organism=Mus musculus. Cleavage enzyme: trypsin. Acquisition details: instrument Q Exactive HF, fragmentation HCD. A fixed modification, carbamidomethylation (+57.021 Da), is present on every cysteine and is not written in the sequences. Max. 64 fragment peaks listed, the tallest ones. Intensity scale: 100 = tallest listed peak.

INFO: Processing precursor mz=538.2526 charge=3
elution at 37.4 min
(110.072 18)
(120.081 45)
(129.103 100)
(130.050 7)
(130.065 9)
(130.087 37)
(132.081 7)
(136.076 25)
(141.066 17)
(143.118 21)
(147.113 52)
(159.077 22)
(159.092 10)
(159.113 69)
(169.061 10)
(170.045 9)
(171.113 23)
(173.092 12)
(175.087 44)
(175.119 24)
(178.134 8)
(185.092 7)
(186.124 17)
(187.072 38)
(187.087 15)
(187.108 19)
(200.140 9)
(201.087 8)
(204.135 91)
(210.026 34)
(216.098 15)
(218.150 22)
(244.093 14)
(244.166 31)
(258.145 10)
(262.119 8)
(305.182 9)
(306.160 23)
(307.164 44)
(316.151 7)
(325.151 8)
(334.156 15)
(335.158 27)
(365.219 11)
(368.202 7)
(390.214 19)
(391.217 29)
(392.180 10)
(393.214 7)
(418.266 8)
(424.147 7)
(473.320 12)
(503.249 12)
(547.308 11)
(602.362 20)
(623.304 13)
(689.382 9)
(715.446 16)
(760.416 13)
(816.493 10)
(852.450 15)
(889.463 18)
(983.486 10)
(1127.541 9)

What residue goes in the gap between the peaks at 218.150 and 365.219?
The spacing comes out at 147.069. That corresponds to phenylalanine (F), residue mass 147.068.

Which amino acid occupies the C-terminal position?
Lysine [K].

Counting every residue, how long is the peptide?
It contains 15 residues.

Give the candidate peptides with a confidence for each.
LGEGEGSMTKEEFAK
P(correct): 90%

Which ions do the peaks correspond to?
Imm-F: 120.081
y1-H2O: 129.103
y1-NH3: 130.087
a2: 143.118
y1: 147.113
b2: 171.113
y2-H2O: 200.140
y2: 218.150
y3: 365.219
y5: 623.304
y7: 852.450
y8: 983.486
y10: 1127.541

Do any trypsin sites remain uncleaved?
Missed cleavage count: 1; located after K10.

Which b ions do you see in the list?
b2.

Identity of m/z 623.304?
The annotation at m/z 623.304 is y5, which stands for the last 5 residues (EEFAK), charge 1+.

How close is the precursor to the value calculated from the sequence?
Referenced to the computed m/z of 538.2556, the error is -5.6 ppm.